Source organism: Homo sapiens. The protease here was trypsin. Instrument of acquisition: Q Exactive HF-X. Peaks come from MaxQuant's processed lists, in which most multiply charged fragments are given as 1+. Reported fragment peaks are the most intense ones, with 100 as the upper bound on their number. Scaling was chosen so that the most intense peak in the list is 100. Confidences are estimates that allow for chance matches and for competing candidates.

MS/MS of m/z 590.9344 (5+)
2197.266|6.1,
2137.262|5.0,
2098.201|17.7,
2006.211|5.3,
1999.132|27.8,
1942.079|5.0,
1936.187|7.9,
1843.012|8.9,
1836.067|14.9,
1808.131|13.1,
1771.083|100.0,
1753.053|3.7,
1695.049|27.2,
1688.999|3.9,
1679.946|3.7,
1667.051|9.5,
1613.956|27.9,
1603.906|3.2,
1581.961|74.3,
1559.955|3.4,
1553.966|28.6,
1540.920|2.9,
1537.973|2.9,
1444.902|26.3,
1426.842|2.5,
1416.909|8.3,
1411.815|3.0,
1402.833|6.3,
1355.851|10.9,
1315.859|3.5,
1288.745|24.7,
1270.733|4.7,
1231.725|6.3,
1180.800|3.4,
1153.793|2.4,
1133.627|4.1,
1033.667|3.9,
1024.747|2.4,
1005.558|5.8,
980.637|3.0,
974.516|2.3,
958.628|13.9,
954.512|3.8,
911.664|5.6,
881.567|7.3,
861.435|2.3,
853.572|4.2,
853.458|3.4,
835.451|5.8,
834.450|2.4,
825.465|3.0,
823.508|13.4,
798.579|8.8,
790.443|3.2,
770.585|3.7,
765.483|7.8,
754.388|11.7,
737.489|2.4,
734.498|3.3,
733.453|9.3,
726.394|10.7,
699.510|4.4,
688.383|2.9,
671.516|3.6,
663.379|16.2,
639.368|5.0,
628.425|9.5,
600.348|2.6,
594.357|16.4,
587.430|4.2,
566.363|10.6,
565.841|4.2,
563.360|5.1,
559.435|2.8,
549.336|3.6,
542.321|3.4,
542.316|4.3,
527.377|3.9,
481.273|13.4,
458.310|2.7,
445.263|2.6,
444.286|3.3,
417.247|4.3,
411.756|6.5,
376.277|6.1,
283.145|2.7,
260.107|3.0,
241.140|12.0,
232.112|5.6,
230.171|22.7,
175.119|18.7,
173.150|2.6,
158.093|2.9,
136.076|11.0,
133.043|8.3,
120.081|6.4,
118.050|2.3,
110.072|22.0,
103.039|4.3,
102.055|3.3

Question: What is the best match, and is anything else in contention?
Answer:
  (+229.16)-HNLC(+57.02)VVYFEEK(+229.16)DLLK(+229.16)AER (prob. 99%)

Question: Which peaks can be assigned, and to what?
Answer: [(1999.132, "y12"), (230.171, "whole tag"), (110.072, "H immonium"), (175.119, "y1"), (2098.201, "y13"), (594.357, "b3"), (1836.067, "y11"), (958.628, "y6"), (481.273, "b2"), (241.140, "b2++"), (754.388, "b4"), (136.076, "Y immonium"), (726.394, "a4"), (566.363, "a3"), (133.043, "C(cam) immonium"), (120.081, "F immonium"), (2197.266, "y14"), (835.451, "b5-H2O"), (1688.999, "y10"), (1559.955, "y9"), (853.458, "b5"), (102.055, "E immonium"), (825.465, "a5"), (158.093, "y1-NH3")]